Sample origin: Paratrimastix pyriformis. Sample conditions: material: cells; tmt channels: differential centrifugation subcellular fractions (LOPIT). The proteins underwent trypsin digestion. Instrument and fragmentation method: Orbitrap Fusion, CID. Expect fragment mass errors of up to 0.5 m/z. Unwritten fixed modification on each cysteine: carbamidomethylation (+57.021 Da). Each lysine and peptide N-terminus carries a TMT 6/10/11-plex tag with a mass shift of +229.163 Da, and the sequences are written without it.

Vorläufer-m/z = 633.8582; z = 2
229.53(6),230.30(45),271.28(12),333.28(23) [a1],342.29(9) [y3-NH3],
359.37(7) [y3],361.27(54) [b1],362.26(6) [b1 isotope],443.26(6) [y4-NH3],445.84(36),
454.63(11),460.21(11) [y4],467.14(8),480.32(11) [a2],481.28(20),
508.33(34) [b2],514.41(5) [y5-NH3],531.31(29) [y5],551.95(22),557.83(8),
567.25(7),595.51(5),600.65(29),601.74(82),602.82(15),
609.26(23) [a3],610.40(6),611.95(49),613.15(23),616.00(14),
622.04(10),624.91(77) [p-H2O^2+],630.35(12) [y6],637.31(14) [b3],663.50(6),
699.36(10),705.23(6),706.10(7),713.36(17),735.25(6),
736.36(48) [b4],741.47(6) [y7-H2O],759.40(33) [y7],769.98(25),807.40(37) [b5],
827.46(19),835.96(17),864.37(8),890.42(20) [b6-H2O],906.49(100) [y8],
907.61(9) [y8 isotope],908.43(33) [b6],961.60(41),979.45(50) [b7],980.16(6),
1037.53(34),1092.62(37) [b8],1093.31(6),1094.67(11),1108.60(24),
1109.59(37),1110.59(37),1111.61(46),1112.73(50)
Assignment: MFEVATALR
Reliability: firm
Molecular formula: C54[13C]4H96N13[15N]O15S
Theoretical neutral mass: 1265.7005 Da
Precursor mass error: +1.1 ppm
Share of listed intensity explained: 46%
Organism: Paratrimastix pyriformis
Measured neutral mass: 1265.702 Da
Peptide ends: one end was not made by the enzyme